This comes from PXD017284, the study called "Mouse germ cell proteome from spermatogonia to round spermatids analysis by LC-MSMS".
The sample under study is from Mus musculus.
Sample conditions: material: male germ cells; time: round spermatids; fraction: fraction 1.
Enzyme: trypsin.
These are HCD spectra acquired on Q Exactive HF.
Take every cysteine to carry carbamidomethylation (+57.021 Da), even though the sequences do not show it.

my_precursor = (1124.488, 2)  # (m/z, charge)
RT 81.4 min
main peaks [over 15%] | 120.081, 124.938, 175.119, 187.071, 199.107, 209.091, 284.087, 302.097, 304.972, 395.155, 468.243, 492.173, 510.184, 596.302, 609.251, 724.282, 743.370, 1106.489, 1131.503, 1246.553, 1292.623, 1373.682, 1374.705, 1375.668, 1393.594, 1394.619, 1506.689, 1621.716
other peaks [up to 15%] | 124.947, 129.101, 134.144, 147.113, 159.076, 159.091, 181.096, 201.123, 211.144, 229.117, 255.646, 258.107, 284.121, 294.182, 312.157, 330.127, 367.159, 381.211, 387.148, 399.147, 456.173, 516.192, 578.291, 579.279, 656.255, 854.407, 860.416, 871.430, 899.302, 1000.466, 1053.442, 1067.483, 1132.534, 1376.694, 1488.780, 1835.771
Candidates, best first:
1. EPGEDVDLFDMEQFQSSFK [99%]
Chemical formula: C99H142N22O36S; Intensity explained: 60%; Backbone bonds with an ion: 14 of 18; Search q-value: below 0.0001; Species: Mus musculus; Order not shown by the fragments: E1-G3, E4-V6
Explained peaks: 120.081 immonium F | 129.101 y1-H2O+ | 147.113 y1+ | 159.076 internal-GE-CO | 187.071 internal-GE | 199.107 a2+ | 201.123 internal-DL-CO | 209.091 b2-H2O+ | 229.117 internal-DL | 258.107 internal-EQ | 284.087 internal-GED-H2O | 284.121 b3+ | 294.182 y2+ | 302.097 internal-GED | 330.127 internal-DVD | 381.211 y3+ | 395.155 b4-H2O+ | 399.147 internal-PGED | 468.243 y4+ | 510.184 b5-H2O+ | 578.291 y5-H2O+ | 579.279 y5-NH3+ | 596.302 y5+ | 609.251 b6-H2O+ | 724.282 b7-H2O+ | 743.370 y6+ | 854.407 y7-NH3+ | 871.430 y7+ | 1000.466 y8+ | 1131.503 y9+ | 1246.553 y10+ | 1393.594 y11+ | 1506.689 y12+ | 1621.716 y13+